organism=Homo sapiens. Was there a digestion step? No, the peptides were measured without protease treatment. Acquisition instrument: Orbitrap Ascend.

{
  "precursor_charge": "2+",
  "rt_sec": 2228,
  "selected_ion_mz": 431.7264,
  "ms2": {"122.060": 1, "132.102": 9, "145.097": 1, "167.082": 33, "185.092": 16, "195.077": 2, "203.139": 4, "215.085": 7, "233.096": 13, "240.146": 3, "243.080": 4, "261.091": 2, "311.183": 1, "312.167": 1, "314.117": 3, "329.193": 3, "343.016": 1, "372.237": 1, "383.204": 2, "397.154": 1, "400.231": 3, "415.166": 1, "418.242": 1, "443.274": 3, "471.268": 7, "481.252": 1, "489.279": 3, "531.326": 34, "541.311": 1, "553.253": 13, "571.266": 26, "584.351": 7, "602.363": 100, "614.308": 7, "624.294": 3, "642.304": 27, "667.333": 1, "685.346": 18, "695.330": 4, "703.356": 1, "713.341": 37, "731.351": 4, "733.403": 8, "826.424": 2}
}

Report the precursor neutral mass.
861.438 Da, found by subtracting 1.00728 from the m/z and multiplying the difference by 2.

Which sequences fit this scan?
EMATRAAL
Conf.: confident

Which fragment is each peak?
132.102	y(1)
203.139	y(2)
233.096	a(2)
243.080	b(2)-H2O
261.091	b(2)
311.183	internal ATR-H2O
314.117	b(3)-H2O
329.193	internal ATR
400.231	internal ATRA
415.166	b(4)-H2O
531.326	y(5)
571.266	b(5)-H2O
584.351	y(6)-H2O
602.363	y(6)
642.304	b(6)-H2O
703.356	a(7)
713.341	b(7)-H2O
731.351	b(7)
733.403	y(7)